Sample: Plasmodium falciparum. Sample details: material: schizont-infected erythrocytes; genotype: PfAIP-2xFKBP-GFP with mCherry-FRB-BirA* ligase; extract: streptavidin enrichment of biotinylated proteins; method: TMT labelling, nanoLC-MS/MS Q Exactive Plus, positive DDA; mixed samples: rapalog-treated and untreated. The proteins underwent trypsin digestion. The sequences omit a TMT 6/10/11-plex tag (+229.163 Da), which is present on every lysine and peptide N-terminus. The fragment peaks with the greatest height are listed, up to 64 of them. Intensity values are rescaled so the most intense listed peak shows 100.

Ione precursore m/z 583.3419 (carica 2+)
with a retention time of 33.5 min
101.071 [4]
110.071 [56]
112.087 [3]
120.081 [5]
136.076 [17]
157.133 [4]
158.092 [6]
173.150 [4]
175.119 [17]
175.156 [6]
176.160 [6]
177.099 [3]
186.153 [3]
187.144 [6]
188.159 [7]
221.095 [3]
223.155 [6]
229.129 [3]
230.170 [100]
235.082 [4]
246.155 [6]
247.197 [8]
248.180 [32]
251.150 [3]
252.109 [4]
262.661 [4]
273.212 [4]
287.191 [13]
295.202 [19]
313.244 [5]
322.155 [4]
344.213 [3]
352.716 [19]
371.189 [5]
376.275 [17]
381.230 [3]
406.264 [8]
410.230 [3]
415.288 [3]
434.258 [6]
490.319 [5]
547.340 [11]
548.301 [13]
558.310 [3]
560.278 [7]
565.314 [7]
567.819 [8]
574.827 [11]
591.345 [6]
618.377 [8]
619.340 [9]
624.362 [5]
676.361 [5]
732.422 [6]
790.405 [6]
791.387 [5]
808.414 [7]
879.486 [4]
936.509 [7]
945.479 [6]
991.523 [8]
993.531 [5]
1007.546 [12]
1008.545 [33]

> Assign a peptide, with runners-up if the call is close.
GFNAGNK, 99%

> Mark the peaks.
{"cleaved tag": 230.170, "y1": 376.275, "b3": 548.301, "b1": 287.191, "y3": 547.340, "precursor-NH3²⁺": 574.827, "b4": 619.340, "y4": 618.377, "a2": 406.264, "y5": 732.422, "a4": 591.345, "b6": 790.405, "b2": 434.258, "imm(F)": 120.081, "y2": 490.319, "b5": 676.361, "y6": 879.486}

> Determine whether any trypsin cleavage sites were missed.
Missed cleavages: none.

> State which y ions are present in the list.
y1, y2, y3, y4, y5 and y6.